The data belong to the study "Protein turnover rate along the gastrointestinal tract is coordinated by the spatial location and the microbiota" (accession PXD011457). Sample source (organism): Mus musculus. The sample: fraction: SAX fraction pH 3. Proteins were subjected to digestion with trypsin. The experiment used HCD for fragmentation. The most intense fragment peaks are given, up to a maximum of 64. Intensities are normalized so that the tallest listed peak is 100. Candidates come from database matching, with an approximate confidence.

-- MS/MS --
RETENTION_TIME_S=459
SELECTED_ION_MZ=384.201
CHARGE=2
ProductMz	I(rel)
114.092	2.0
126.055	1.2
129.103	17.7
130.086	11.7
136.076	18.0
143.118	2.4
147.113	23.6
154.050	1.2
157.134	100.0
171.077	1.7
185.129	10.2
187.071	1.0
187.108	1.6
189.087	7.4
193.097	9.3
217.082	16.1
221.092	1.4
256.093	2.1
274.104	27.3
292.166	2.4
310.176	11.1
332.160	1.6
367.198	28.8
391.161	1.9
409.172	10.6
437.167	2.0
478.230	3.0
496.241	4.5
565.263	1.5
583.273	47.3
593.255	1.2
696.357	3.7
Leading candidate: AISEGYK - high
Modifications: none; Elemental formula: C34H54N8O12; Matched intensity: 93%; From protein: Cytidine deaminase (Cda, P56389); Residues: 74-80; Organism: Mus musculus; Order not shown by the fragments: none
Annotation: [(129.103, "y1-H2O"), (130.086, "y1-NH3"), (136.076, "Y immonium"), (147.113, "y1"), (157.134, "a2"), (185.129, "b2"), (187.071, "int. EG"), (189.087, "int. SE-CO"), (193.097, "int. GY-CO"), (217.082, "int. SE"), (221.092, "int. GY"), (256.093, "int. SEG-H2O"), (274.104, "int. SEG"), (292.166, "y2-H2O"), (310.176, "y2"), (367.198, "y3"), (437.167, "int. SEGY"), (478.230, "y4-H2O"), (496.241, "y4"), (565.263, "y5-H2O"), (583.273, "y5"), (696.357, "y6")]